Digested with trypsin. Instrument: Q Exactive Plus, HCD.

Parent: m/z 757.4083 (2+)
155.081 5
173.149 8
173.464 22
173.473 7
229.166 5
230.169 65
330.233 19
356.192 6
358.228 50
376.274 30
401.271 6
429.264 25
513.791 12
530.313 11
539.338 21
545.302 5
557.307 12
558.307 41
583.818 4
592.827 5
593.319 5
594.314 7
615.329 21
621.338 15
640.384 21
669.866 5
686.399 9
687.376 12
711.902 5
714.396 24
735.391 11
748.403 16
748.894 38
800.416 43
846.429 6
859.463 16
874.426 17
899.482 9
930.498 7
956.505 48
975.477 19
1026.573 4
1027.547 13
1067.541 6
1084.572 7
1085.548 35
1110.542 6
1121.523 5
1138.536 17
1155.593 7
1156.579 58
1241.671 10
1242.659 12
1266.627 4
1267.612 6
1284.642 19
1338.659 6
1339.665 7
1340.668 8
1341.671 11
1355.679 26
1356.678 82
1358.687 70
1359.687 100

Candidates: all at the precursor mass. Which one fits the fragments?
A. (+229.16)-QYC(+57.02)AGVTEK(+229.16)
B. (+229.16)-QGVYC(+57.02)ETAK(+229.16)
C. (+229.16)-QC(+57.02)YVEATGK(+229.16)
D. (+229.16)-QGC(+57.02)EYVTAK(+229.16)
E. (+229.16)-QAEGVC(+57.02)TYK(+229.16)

Choice E ((+229.16)-QAEGVC(+57.02)TYK(+229.16)).

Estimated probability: 0.99
Ions assigned:
y1: 376.274
y2: 539.338
y3: 640.384
y4: 800.416
y5: 899.482
y6: 956.505
y7: 1085.548
y8: 1156.579
b1: 358.228
b2: 429.264
b3: 558.307
b4: 615.329
b5: 714.396
b6: 874.426
b7: 975.477
b8: 1138.536
y7-H2O: 1067.541
a1: 330.233
a2: 401.271
a3: 530.313
a5: 686.399
a6: 846.429
a8: 1110.542
prec-H2O^2: 748.403
prec-NH3^2: 748.894
whole tag: 230.169
Likely co-fragmented peptide: (+229.16)-RAEPTLESAGPATAAATAPTR (3+, m/z 756.74): y5 545.302, y7 687.376, y9 859.463, y10 930.498, b7 1026.573, y11 1027.547, y12 1084.572, b10 1241.671